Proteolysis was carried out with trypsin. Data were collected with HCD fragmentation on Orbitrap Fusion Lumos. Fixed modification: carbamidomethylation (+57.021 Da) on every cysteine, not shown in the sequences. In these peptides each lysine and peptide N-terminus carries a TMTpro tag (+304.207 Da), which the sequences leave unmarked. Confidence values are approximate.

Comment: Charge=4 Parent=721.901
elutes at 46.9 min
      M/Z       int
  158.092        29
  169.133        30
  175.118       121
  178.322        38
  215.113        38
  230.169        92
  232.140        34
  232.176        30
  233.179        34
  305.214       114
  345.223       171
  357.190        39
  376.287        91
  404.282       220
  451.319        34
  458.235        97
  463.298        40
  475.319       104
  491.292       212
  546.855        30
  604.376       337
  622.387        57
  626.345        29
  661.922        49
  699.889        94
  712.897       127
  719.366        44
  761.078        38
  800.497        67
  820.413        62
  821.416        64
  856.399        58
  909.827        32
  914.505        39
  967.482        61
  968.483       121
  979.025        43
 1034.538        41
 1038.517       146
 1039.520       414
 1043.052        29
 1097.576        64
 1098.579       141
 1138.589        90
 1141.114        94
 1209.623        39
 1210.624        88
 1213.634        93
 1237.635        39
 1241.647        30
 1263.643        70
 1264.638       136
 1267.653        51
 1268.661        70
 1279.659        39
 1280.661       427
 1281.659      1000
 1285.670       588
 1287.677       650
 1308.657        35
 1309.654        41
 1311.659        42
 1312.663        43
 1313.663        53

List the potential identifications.
WLPVQESSTDDKKPGER
Estimated confidence: 0.98
Runners-up: nothing close

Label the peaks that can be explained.
y1-NH3 = 158.092 | y1 = 175.118 | tag ion = 305.214 | y4 = 458.235 | a1 = 463.298 | b1 = 491.292 | b2 = 604.376 | y6 2+ = 661.922 | y15 3+ = 761.078 | b4 = 800.497 | y11 2+ = 914.505 | y12 2+ = 979.025 | y13-NH3 2+ = 1034.538 | y13 2+ = 1043.052 | y15 2+ = 1141.114
Likely interfering peptide: VAFTGSTEIGR, 2+, precursor 721.40. Ions: y2 = 232.140 | y3 = 345.223 | b2 = 475.319 | b3 = 622.387 | y7 = 719.366 | y8 = 820.413 | y9 = 967.482 | y10 = 1038.517 | b8 = 1097.576